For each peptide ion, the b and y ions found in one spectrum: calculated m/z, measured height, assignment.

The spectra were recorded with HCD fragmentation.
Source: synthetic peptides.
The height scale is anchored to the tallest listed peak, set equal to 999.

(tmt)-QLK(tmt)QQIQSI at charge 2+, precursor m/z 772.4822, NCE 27
132.102	20	y1
219.134	20	y2
347.193	50	y3
358.229	100	b1
460.277	50	y4
471.313	50	b2
478.818	60	b4++
542.848	310	b5++
599.390	569	b6++
663.419	999	b7++
706.935	649	b8++
828.571	60	b3
956.629	30	b4
1073.652	40	y7
1084.688	50	b5
1186.736	50	y8
1197.772	60	b6

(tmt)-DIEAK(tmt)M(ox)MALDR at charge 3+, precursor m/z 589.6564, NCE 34
175.119	999	y1
290.146	34	y2
345.197	191	b1
458.281	45	b2
474.267	34	y4
508.313	191	b5++
581.831	112	b6++
587.324	157	b3
590.823	79	y8++
605.308	45	y5
647.351	67	b7++
655.344	22	y9++
658.361	45	b4
682.870	112	b8++
711.886	79	y10++
739.412	56	b9++
796.925	292	b10++

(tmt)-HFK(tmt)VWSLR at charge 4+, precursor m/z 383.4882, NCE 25
175.119	140	y1
184.118	100	b1++
257.652	150	b2++
281.161	40	y4++
288.203	70	y2
291.190	609	b3+++
324.213	280	b4+++
330.695	30	y5++
367.229	619	b1
375.235	669	y3
415.250	40	b6+++
436.281	999	b3++
485.816	490	b4++
509.324	310	y6++
561.314	839	y4
578.855	10	b5++
582.858	110	y7++
660.383	240	y5

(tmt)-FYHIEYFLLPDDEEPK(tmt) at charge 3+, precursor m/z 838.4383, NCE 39
339.184	300	b3++
376.276	70	y1
377.239	30	b1
395.726	150	b4++
460.247	999	b5++
473.328	669	y2
529.764	40	y7++
540.302	90	b2
541.779	739	b6++
602.371	50	y3
615.313	150	b7++
671.855	20	b8++
677.361	230	b3
731.414	60	y4
790.445	60	b4
846.441	50	y5
919.488	60	b5
961.468	40	y6
1058.520	190	y7
1082.551	40	b6
1171.604	20	y8
1229.619	30	b7
1342.703	20	b8

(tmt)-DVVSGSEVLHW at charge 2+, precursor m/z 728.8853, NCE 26
205.097	20	y1
342.156	400	y2
345.197	30	b1
444.266	30	b2
455.240	80	y3
543.334	40	b3
554.309	20	y4
626.840	619	b10++
630.366	20	b4
774.419	40	b6
903.462	300	b7
914.437	20	y8
1002.531	490	b8
1013.505	20	y9
1112.573	20	y10
1115.615	999	b9

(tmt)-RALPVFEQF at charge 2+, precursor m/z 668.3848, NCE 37
166.086	350	y1
294.145	130	y2
334.226	290	b4++
383.760	450	b5++
386.271	140	b1
457.295	619	b6++
521.816	999	b7++
570.393	270	b3
585.845	639	b8++
667.445	90	b4
766.377	40	y6
766.514	639	b5
913.582	430	b6
1042.625	709	b7
1170.683	90	b8

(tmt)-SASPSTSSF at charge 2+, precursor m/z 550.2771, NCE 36
166.086	569	y1
253.118	250	y2
388.239	210	b2
475.271	999	b3
659.356	290	b5
760.404	290	b6
847.436	120	b7

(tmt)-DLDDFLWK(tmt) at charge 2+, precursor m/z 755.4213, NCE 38
345.197	609	b1
376.276	759	y1
458.281	160	b2
562.355	649	y2
573.308	569	b3
675.439	230	y3
688.335	999	b4
822.508	430	y4
835.404	450	b5
937.534	230	y5
948.488	450	b6
1052.561	100	y6
1134.567	100	b7
1165.646	90	y7